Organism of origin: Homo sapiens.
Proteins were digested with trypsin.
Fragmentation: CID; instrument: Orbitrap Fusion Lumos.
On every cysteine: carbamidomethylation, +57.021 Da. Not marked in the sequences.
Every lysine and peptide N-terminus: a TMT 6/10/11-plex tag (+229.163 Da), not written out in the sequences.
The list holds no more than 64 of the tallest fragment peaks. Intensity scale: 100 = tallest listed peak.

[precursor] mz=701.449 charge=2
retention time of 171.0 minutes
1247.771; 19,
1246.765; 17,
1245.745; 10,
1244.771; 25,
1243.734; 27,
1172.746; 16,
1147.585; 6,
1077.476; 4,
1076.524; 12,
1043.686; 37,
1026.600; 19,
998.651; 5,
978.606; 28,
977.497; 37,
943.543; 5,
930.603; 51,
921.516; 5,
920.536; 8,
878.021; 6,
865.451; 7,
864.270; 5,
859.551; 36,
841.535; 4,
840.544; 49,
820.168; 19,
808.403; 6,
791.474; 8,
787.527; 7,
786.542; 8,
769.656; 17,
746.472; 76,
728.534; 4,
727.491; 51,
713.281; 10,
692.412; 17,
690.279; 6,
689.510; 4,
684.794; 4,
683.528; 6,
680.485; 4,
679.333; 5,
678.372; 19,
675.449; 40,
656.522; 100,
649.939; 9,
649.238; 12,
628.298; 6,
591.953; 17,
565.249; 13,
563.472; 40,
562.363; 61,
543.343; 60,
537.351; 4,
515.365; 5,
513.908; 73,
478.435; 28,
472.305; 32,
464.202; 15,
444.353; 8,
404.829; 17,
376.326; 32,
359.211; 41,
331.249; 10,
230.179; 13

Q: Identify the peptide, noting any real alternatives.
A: EIAIALWK (0.99)

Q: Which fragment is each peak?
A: 359.211: b1+, 472.305: b2+, 543.343: b3+, 562.363: y2+, 675.449: y3+, 746.472: y4+, 840.544: b6+, 841.535: b6+ isotope, 859.551: y5+, 930.603: y6+, 1026.600: b7+, 1043.686: y7+

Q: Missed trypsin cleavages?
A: No missed sites.

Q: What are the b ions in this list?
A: b1, b2, b3, b6 and b7.